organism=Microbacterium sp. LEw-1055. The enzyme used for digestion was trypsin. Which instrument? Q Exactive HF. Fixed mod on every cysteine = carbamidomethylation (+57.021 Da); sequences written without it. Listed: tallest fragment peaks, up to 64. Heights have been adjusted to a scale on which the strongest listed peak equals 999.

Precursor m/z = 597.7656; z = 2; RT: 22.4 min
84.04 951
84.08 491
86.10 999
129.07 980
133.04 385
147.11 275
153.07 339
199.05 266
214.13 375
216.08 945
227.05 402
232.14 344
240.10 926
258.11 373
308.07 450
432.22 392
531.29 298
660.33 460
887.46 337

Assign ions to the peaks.
y2 +GR 232.14
y4 +AE 432.22
y5 +V 531.29
y6 +E 660.33
y8 +VQ 887.46
b2 +CM[+15.9949] 308.07
y2-H2O 214.13
a1 133.04
internal AEG-H2O 240.10
internal AEG 258.11
immonium E-H2O 84.04

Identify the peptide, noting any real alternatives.
CM[+15.9949]VQEVAEGR
Conf.: very strong
Runners-up: none found

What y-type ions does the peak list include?
y2, y4, y5, y6 and y8.

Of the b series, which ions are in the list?
b2.

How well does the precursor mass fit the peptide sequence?
Theoretical m/z 597.7657; mass error -0.2 ppm.